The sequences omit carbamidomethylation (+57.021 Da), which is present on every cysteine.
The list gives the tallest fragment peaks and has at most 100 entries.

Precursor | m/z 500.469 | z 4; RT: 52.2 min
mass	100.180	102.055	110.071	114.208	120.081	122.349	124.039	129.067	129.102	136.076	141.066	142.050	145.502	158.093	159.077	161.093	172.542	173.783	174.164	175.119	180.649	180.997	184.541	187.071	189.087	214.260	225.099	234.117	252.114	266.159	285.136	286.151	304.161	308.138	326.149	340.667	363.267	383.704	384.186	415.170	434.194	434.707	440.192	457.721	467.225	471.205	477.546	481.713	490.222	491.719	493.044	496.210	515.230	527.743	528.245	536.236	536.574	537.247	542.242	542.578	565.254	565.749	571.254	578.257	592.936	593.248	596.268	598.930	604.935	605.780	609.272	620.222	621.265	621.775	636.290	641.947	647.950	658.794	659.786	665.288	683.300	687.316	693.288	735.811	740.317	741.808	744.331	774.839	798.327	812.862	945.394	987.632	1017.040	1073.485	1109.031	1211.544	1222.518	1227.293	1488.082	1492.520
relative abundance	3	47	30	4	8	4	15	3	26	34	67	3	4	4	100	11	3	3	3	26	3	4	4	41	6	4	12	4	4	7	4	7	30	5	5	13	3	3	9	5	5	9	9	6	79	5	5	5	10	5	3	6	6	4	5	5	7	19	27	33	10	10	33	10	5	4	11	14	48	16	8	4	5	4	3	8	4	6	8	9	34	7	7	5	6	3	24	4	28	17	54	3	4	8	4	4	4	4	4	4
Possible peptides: {"GETSHNYHKFDSEYER": "99%"}
PTMs: none
Formula: C86H119N25O31
Theoretical neutral mass: 1997.8504 Da
Cleavages seen: 15 of 15
Protein's organism: Homo sapiens
Neutral mass: 1997.847 Da
Order taken from the database: none
Assignments:
imm E 102.055
imm H 110.071
imm F 120.081
imm Y 136.076
y1-NH3 158.093
a2 159.077
int(TS-CO) 161.093
y1 175.119
b2 187.071
int(TS) 189.087
int(SH) 225.099
y3++ 234.117
int(HK) 266.159
y2-H2O 286.151
y2 304.161
int(HNY) 415.170
int(TSHN) 440.192
y3 467.225
p-NH3++++ 496.210
b9++ 527.743
y8-H2O++ 528.245
y8++ 537.247
y12+++ 542.242
y12+++ 13C 542.578
y13+++ 571.254
y4-H2O 578.257
y4 596.268
y14+++ 604.935
y9++ 605.780
y15+++ 647.950
y5-H2O 665.288
y5 683.300
y10++ 687.316
y11-NH3++ 735.811
y11++ 744.331
y6 798.327
y12++ 812.862
y7 945.394
y8 1073.485

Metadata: The sample was obtained from Homo sapiens. The data were collected using HCD fragmentation.